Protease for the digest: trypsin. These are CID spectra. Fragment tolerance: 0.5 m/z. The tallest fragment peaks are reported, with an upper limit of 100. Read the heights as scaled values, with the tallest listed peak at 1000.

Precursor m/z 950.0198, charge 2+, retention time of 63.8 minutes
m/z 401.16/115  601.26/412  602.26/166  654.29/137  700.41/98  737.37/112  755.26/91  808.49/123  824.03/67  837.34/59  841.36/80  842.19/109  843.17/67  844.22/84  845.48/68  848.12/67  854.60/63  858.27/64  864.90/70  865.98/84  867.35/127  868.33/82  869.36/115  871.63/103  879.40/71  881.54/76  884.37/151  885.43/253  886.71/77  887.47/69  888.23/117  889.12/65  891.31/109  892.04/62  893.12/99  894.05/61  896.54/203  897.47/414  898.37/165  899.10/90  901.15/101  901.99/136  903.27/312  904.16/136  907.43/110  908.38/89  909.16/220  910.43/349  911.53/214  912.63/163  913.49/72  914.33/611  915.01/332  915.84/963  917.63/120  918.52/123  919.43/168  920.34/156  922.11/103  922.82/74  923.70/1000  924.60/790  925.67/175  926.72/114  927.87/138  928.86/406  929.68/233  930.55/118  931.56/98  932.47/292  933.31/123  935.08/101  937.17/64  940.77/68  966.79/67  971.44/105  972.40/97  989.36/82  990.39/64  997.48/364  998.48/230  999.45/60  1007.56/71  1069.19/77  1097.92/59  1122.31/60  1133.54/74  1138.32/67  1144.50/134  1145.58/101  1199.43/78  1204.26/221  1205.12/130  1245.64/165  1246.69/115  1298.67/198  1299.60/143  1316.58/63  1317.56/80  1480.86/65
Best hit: [Carbamidomethyl]-LLGNQATFSPIVTVEPR (65%)
Annotated peaks:
* 401.16 = y3+
* 601.26 = y5+
* 602.26 = y5+ M+1
* 654.29 = b6+
* 700.41 = y6+
* 737.37 = b7-H2O+
* 755.26 = b7+
* 808.49 = y15++
* 864.90 = y16++
* 884.37 = b8-H2O+
* 885.43 = b8-NH3+
* 910.43 = y8+
* 911.53 = y8+ M+1
* 971.44 = b9-H2O+
* 989.36 = b9+
* 990.39 = b9+ M+1
* 997.48 = y9+
* 998.48 = y9+ M+1
* 1144.50 = y10+
* 1145.58 = y10+ M+1
* 1245.64 = y11+
* 1246.69 = y11+ M+1
* 1298.67 = b12+
* 1316.58 = y12+
* 1480.86 = b14-H2O+